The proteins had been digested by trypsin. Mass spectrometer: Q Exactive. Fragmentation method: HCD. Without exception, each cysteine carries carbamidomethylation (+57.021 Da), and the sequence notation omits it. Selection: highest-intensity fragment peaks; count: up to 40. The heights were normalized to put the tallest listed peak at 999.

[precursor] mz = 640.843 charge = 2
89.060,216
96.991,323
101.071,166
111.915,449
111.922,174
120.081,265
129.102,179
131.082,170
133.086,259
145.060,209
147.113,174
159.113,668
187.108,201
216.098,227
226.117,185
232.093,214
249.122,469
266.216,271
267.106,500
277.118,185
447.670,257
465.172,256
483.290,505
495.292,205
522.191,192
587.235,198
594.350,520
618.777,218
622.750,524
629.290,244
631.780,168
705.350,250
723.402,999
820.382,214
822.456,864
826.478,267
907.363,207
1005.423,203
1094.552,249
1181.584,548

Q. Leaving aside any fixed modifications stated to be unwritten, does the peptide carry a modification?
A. Reportable modification: yes; a heavy SILAC label on K12.

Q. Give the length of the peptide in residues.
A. 12 residues long.

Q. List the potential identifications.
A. VSGSQVEVNDIK[Label:13C(6)]
Assignment confidence: almost certain

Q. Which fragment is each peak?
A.
101.071: Q immonium
159.113: a2
187.108: b2
226.117: b3-H2O
232.093: internal SGS
266.216: y2
495.292: y4
594.350: y5
723.402: y6
822.456: y7

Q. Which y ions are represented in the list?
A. y2, y4, y5, y6 and y7.